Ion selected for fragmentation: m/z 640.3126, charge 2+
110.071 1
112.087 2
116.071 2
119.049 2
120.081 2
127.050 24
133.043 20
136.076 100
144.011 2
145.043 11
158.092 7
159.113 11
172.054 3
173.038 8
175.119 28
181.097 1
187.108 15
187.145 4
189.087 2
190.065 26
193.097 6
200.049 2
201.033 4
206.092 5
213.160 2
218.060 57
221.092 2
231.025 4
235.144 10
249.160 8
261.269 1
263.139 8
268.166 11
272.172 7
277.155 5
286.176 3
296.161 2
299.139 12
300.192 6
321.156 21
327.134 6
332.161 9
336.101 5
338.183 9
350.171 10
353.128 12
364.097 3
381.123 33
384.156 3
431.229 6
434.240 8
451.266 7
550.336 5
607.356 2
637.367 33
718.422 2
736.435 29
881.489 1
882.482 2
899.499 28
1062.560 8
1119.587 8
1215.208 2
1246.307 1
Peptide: C(cam)GYYVSVLYR (confidence 99%)
Mods: carbamidomethylation on C1
Elemental formula: C59H86N14O16S
Bonds covered: 9 of 9
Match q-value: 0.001
Species: Mytilus galloprovincialis
Precursor neutral mass: 1278.611 Da
Matched peaks:
  112.087 Imm-R-17
  133.043 a1
  136.076 Imm-Y
  158.092 y1-17
  159.113 VS-28 internal
  175.119 y1
  187.108 VS internal
  190.065 a2
  193.097 GY-28 internal
  200.049 b2-18
  213.160 VL internal
  218.060 b2
  221.092 GY internal
  235.144 YV-28 internal
  249.160 LY-28 internal
  263.139 YV internal
  268.166 VSV-18 internal
  277.155 LY internal
  286.176 VSV internal
  299.139 YY-28 internal
  300.192 SVL internal
  321.156 y2-17
  327.134 YY internal
  332.161 YVS-18 internal
  338.183 y2
  350.171 YVS internal
  353.128 a3
  381.123 b3
  384.156 GYY internal
  434.240 y3-17
  451.266 y3
  550.336 y4
  637.367 y5
  718.422 y6-18
  736.435 y6
  881.489 y7-18
  899.499 y7
  1062.560 y8
  1119.587 y9

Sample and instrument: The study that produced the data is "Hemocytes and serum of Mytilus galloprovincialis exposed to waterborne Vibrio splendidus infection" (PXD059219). Source species: Mytilus galloprovincialis. The proteins underwent trypsin digestion. The peptides were measured on LTQ Orbitrap Elite.